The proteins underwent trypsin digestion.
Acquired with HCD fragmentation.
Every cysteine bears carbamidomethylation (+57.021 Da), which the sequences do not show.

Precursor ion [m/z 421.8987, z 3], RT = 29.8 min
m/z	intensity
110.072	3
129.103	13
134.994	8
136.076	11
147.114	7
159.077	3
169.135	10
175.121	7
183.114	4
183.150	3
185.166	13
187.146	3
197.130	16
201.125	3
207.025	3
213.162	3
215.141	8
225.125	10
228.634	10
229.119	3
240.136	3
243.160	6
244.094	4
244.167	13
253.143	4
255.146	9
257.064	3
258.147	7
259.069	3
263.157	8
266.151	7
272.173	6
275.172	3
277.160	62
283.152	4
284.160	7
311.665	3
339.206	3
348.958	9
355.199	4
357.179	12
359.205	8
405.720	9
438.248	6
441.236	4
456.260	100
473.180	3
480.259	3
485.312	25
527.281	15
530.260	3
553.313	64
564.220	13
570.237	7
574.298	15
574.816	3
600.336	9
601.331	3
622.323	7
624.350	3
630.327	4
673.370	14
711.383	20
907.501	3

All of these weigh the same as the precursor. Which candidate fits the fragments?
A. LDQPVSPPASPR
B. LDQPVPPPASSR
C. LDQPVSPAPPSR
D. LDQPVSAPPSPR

Answer: D
b and y ions matched to peaks: 9 for A, 6 for B, 10 for C and 12 for D.

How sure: confident
Peak annotations: 456.260: y4+ | 553.313: y5+ | 277.160: y5++ | 711.383: y7+ | 197.130: int PV | 357.179: b3+ | 169.135: int PV-CO | 228.634: y4++ | 255.146: y2-NH3+ | 359.205: y3+ | 266.151: int APP | 175.121: y1+ | 258.147: int VSA | 622.323: b6-H2O+ | 284.160: int PVS | 438.248: y4-H2O+ | 272.173: y2+ | 355.199: int PVSA | 244.094: int DQ | 229.119: b2+ | 240.136: int VSA-H2O | 624.350: y6+ | 201.125: a2+ | 159.077: int SA | 907.501: y9+